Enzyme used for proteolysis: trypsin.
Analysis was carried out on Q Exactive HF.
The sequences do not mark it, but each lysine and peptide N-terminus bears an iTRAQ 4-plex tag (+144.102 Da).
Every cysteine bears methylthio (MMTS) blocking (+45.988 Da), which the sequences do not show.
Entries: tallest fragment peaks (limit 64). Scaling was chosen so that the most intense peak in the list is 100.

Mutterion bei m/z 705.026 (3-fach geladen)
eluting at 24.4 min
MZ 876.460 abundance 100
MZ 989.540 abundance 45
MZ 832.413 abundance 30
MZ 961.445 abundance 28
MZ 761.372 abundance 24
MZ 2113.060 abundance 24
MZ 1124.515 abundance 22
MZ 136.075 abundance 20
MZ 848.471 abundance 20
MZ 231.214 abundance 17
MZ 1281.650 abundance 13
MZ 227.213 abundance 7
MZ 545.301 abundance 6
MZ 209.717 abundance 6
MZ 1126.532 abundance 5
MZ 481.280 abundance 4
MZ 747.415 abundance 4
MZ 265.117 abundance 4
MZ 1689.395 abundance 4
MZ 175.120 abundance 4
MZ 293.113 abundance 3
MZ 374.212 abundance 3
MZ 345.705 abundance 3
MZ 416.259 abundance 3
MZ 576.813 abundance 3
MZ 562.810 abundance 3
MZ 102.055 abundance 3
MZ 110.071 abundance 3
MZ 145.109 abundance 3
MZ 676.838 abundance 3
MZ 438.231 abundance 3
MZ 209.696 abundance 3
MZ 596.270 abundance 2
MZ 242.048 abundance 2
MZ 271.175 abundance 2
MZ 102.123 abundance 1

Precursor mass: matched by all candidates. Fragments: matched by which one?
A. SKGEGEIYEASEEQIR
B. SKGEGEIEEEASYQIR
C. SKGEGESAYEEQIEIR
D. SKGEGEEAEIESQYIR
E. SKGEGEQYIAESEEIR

A
Matched b and y fragment ions: 15 for A, 8 for B, 5 for C, 5 for D and 5 for E.

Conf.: 0.99
Assignments: 876.460 b(6) | 989.540 b(7) | 832.413 y(7) | 961.445 y(8) | 761.372 y(6) | 2113.060 prec | 1124.515 y(9) | 136.075 Y immonium | 848.471 a(6) | 1281.650 b(9) | 545.301 y(4) | 747.415 b(5) | 265.117 int(YE-CO) | 175.120 y(1) | 293.113 int(YE) | 374.212 b(5)++ | 345.705 b(4)++ | 416.259 y(3) | 576.813 b(8)++ | 102.055 E immonium | 145.109 intact tag | 676.838 b(10)++ | 271.175 y(2)-NH3